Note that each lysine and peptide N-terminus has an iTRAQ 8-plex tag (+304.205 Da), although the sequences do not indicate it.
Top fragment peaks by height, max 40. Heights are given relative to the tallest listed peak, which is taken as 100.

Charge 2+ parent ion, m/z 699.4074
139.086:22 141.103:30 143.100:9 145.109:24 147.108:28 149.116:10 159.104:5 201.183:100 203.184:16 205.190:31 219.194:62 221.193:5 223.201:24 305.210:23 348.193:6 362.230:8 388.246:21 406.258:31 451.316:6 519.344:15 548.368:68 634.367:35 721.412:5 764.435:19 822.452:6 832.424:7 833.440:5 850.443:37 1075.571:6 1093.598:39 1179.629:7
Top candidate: TLDSEPK (prob. 99%)
Molecular formula: C47[13C]14H104N14[15N]2O20; Mass error: -1.5 ppm; Bond coverage: 5 of 6; Measured neutral mass: 1396.800 Da; Order not fixed by the main ion series: S4-E5
What each peak is: cleaved tag = 305.21, b1 = 406.26, y1 = 451.32, b2 = 519.34, y2 = 548.37, b3 = 634.37, y4 = 764.44, a5 = 822.45, b5-H2O = 832.42, b5 = 850.44

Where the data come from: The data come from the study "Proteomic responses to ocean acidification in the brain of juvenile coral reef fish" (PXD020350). Sampled organism(s): Acanthochromis polyacanthus. Recorded for this sample: material: whole brain; time: juvenile, 5 weeks old; extract: protein, tryptic peptides, SCX fractionated; mixed channels: control and elevated CO2 (short-term, long-term, inter-generational) for sensitive and tolerant parental phenotypes. Protease for the digest: trypsin. Data were collected on Q Exactive HF.